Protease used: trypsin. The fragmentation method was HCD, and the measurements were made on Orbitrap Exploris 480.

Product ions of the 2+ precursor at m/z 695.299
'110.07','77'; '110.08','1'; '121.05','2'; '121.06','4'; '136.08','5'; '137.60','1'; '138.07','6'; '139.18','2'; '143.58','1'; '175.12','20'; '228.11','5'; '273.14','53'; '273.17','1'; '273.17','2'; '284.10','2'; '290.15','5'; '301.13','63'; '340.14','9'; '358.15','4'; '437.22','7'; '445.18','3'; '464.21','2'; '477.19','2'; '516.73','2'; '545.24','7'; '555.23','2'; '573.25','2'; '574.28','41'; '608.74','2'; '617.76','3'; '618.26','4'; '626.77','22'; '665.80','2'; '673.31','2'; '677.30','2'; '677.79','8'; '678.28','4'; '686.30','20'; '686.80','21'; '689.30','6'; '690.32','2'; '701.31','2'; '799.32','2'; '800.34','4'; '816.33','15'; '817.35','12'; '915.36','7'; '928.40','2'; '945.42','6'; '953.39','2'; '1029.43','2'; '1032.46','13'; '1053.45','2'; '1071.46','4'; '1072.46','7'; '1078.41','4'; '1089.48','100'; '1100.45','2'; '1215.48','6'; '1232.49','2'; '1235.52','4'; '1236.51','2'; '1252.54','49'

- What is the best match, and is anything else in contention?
  HYGSQQDHFDR
Confidence: 0.90

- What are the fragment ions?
  1089.48 = y9, 110.07 = immonium H, 301.13 = b2, 273.14 = a2, 1252.54 = y10, 574.28 = y4, 626.77 = y10^2, 686.80 = precursor-17^2, 175.12 = y1, 686.30 = precursor-18^2, 816.33 = b7, 1032.46 = y8, 817.35 = y6, 340.14 = b3-18, 437.22 = y3, 1072.46 = y9-17, 545.24 = y9^2, 1215.48 = b10, 689.30 = y5, 945.42 = y7, 136.08 = immonium Y, 290.15 = y2, 1235.52 = y10-17, 618.26 = y10-17^2, 1071.46 = y9-18, 358.15 = b3, 800.34 = y6-17, 445.18 = b4, 617.76 = y10-18^2, 953.39 = b8, 516.73 = y8^2, 464.21 = y7-18^2, 928.40 = y7-17, 673.31 = a6, 701.31 = b6, 1100.45 = b9, 555.23 = b5-18, 477.19 = b8^2, 573.25 = b5

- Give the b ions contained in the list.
  b2, b3, b4, b5, b6, b7, b8, b9 and b10.

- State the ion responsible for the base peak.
  The m/z 1089.48 peak is y9, meaning the last 9 residues (GSQQDHFDR), charge 1+.